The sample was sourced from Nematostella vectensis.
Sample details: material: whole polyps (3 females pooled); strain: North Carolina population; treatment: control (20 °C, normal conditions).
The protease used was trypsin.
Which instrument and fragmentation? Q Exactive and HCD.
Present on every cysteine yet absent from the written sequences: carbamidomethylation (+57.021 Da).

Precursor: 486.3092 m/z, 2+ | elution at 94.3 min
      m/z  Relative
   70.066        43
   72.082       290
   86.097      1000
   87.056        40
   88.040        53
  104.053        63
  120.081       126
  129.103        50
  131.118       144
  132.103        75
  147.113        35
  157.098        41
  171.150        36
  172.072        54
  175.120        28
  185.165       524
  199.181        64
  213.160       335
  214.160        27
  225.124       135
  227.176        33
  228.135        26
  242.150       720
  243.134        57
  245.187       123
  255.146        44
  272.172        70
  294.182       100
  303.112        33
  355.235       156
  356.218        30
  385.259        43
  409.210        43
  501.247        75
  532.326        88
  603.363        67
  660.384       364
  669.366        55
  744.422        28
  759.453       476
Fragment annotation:
175.12  y1
272.17  y2
385.26  y3
532.33  y4
603.36  y5
660.38  y6
759.45  y7
213.16  b2
255.15  y2-17
185.17  a2
129.10  internal VG-28
157.10  internal VG
228.14  internal VGA
70.07  Imm-P
72.08  Imm-V
86.10  Imm-L/I
120.08  Imm-F
Peptide call: LVVGAFIPR (99%)
PTMs: none; Elemental formula: C47H78N12O10; Calculated monoisotopic mass: 970.5964 Da; Error: +7.7 ppm; Matched intensity: 62%; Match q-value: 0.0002; Order not fixed by the main ion series: L1-V2